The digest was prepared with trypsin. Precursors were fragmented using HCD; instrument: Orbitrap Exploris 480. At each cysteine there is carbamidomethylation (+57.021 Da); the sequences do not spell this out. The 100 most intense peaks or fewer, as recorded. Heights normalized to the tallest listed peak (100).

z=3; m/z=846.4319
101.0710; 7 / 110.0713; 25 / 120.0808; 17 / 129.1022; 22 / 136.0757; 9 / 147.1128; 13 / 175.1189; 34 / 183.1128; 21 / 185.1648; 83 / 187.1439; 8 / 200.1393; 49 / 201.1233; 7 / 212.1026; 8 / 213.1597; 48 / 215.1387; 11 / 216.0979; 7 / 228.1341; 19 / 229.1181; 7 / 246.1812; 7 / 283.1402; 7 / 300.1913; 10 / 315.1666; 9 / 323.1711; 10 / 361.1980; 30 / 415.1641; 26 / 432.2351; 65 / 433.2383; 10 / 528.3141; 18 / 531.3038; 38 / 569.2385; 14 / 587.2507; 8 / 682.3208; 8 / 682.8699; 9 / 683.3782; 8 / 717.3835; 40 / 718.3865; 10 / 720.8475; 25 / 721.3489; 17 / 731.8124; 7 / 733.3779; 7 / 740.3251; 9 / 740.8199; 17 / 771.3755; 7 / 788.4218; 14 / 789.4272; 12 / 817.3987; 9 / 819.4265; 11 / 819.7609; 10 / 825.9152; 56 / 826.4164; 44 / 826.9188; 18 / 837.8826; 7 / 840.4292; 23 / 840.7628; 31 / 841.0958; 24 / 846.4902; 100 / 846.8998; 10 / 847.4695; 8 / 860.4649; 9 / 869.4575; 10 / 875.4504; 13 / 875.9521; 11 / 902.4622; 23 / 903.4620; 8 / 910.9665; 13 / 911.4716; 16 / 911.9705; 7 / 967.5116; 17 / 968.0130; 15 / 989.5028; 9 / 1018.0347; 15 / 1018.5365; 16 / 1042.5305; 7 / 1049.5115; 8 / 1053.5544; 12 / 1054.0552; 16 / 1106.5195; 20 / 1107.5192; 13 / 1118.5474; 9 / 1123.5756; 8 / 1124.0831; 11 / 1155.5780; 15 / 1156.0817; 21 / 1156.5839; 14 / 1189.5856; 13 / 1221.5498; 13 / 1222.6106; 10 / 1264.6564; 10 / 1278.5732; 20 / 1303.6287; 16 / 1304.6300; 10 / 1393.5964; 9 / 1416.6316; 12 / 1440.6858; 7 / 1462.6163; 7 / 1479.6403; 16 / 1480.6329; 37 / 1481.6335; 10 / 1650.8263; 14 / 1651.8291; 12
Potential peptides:
- QVGM(ox)ATLAVPIHNAEEAFNPNAVK (confidence 0.99)
Calculated mass: 2536.2744 Da; Matched intensity: 48%; Cleavages seen: 16 of 23; Measured neutral mass: 2536.274 Da; Stretches of unproven order: Q1-V2, G3-M4, P10-I11, A17-N19, P20-A22
Fragment ions: 101.07 [a1], 110.07 [H immonium], 120.08 [F immonium], 129.10 [y1-H2O], 147.11 [y1], 200.14 [a2], 228.13 [b2], 246.18 [y2], 283.14 [int PNA], 300.19 [y3-NH3], 415.16 [b4-NH3], 528.31 [y5], 587.25 [b6-NH3], 720.85 [y13++], 721.35 [y13++ isotope], 771.38 [b8-NH3], 817.40 [y15-NH3++], 825.92 [y15++], 826.42 [y15++ isotope], 826.92 [y15++ 2nd isotope], 840.43 [p-H2O+++], 840.76 [p-H2O+++ isotope], 841.10 [p-H2O+++ 2nd isotope], 860.46 [y8], 869.46 [b9-H2O], 875.45 [y16++], 875.95 [y16++ isotope], 902.46 [y17-NH3++], 910.97 [y17++], 911.47 [y17++ isotope], 911.97 [y17++ 2nd isotope], 967.51 [y18++], 968.01 [y18++ isotope], 989.50 [y9], 1018.03 [y19++], 1018.54 [y19++ isotope], 1053.55 [y20++], 1054.06 [y20++ isotope], 1118.55 [y10], 1123.58 [y22-CH4SO++], 1124.08 [y22-CH4SO++ isotope], 1155.58 [y22++], 1156.08 [y22++ isotope], 1156.58 [y22++ 2nd isotope], 1189.59 [y11], 1303.63 [y12], 1304.63 [y12 isotope], 1440.69 [y13], 1650.83 [y15], 1651.83 [y15 isotope]